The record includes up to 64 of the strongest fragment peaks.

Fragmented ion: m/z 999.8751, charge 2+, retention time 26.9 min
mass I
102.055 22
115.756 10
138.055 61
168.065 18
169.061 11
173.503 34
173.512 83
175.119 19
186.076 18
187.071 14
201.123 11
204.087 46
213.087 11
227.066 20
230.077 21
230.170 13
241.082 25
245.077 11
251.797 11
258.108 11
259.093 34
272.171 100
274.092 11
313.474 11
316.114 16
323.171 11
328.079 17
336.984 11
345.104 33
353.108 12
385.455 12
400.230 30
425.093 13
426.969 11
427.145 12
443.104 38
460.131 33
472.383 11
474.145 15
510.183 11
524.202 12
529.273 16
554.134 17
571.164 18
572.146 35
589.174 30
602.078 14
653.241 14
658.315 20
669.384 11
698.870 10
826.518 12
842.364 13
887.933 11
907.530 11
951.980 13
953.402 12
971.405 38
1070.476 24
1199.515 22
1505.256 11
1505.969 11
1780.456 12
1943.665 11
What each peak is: y1 +R = 175.119, y2 +P = 272.171, y3 +Q = 400.230, y4 +E = 529.273, y5 +E = 658.315, b2 +[Acetyl]-SD = 245.077, b4 +ND = 474.145, b5 +D = 589.174, y7-H3PO4 = 842.364, y8-H3PO4 = 971.405, y9-H3PO4 = 1070.476, y10-H3PO4 = 1199.515, b2-H2O = 227.066, b5-H2O = 571.164, b5-NH3 = 572.146, a1 = 102.055, int DND = 345.104, int DNDD = 460.131
Proposed sequence: [Acetyl]-SDNDDIEVES[Phospho]DEEQPR
Certainty: very strong, 99%
PTMs: acetylation on the N-terminus and phosphorylation on S10
Bond coverage: 8 of 15
Protein match: Protein max (MAX, P61244)
Protein positions: 2-17
Species: Homo sapiens

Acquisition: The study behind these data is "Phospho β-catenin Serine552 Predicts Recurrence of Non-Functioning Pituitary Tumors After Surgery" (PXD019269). The sample derives from Homo sapiens. Phosphoproteomic comparison of non-functioning pituitary neuroendocrine tumours grouped as non-invasive/non-recurrent, invasive and recurrent, aiming to find phosphorylation markers of recurrence after surgery. Tumour lysates were pooled per subgroup, TMT 4-plex labelled, combined, fractionated into 12 fractions and each fraction run in duplicate. SDS lysis of frozen tumour tissue, pooling per subgroup, trypsin digestion, TMT 4-plex labelling, basic pH RP fractionation into 12 fractions, TiO2 phosphopeptide enrichment; nanoLC-MS/MS on Orbitrap Fusion/Velos, HCD, data-dependent. Sample details: material: pituitary tumour tissue; clinical group: non-functioning pituitary tumour; extract: TiO2 phosphopeptide enrichment; tmt channels: non-invasive/non-recurrent (126), invasive (127, 129), recurrent (130); fraction: bRPLC fraction 8. Peptides were generated by digestion with trypsin. For these spectra the fragmentation method was HCD.